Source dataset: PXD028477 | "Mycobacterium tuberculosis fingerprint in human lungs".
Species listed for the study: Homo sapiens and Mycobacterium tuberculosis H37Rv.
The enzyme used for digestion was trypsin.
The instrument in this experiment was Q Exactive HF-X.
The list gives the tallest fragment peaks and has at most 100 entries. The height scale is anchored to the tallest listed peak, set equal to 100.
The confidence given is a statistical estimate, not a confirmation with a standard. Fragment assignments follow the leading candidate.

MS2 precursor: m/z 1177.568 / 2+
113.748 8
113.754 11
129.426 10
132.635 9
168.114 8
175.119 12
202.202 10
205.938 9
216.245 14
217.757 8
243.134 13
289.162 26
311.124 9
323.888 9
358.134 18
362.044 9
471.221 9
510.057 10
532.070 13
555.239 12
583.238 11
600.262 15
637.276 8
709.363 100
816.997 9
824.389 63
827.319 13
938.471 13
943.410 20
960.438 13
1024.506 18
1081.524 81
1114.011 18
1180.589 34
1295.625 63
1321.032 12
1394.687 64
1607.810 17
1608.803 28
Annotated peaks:
m/z 175.119: y1 +R
m/z 289.162: y2 +N
m/z 709.363: y6
m/z 824.389: y7 +N(deam)
m/z 1024.506: y9 +SL
m/z 1081.524: y10 +G
m/z 1180.589: y11 +V
m/z 1295.625: y12 +D
m/z 1394.687: y13 +V
m/z 1607.810: y15 +NV
m/z 243.134: b2 +LE
m/z 471.221: b4 +NN
m/z 600.262: b5 +E
m/z 960.438: b8 +FNV
m/z 583.238: b5-NH3
m/z 943.410: b8-NH3
m/z 358.134: int. ENN
m/z 1608.803: y15 iso1
ID: LENNEFNVVDVGSLN(deam)GTYVNR 99%
Modified residues: deamidation on N15; Share of listed intensity explained: 73%; Cleavages seen: 13 of 20; Taxon: Mycobacterium tuberculosis; Observed mass: 2353.121 Da; Order taken from the database: L1-E2, N7-V8, S13-L14, G16-V19